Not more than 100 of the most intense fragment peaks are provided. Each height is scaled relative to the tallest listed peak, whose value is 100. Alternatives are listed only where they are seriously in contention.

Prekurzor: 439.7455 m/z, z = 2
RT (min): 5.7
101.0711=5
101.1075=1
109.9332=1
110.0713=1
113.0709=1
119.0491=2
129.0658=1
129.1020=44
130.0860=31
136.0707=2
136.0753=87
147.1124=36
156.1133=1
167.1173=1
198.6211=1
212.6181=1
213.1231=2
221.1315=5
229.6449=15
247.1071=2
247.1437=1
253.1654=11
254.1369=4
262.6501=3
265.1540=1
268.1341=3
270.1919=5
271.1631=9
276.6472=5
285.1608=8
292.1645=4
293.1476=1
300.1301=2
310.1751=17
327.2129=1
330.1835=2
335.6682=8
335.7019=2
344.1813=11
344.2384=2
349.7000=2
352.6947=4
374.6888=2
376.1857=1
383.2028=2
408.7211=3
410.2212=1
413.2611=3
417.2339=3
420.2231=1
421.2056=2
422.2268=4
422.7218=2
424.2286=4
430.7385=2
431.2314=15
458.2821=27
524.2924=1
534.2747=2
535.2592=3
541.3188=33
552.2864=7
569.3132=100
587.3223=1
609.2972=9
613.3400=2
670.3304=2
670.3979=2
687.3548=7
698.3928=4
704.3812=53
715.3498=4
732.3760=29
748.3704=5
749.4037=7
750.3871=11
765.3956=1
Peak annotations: 101.0711 = immonium Q, 101.1075 = immonium K, 129.1020 = y1-H2O, 130.0860 = y1-NH3, 136.0753 = immonium Y, 147.1124 = y1, 212.6181 = b4-NH3²⁺, 221.1315 = b4²⁺, 253.1654 = b2-NH3, 270.1919 = b2, 285.1608 = b5²⁺, 292.1645 = y2-H2O, 293.1476 = y2-NH3, 300.1301 = internal GNQ, 310.1751 = y2, 327.2129 = b3, 374.6888 = y6-NH3²⁺, 383.2028 = y6²⁺, 420.2231 = y3-H2O, 421.2056 = y3-NH3, 424.2286 = b4-NH3, 430.7385 = p-H2O²⁺, 431.2314 = p-NH3²⁺, 541.3188 = a5, 569.3132 = b5, 609.2972 = y5, 704.3812 = a6, 715.3498 = b6-NH3, 732.3760 = b6, 748.3704 = y6-NH3, 765.3956 = y6
Proposed sequence: LRGNQYK (almost certain)
PTMs: none; Chemical formula: C38H63N13O11; Bonds covered: 6 of 6; Taxon: Homo sapiens

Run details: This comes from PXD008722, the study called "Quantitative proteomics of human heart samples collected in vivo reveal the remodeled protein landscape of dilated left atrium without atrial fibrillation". Material from Homo sapiens was analysed. Conditions of this sample: material: right atrium biopsy; clinical group: mitral valve regurgitation; fraction: 12. The protease here was trypsin. The peptide ions were fragmented by HCD; the mass spectrometer was Q Exactive.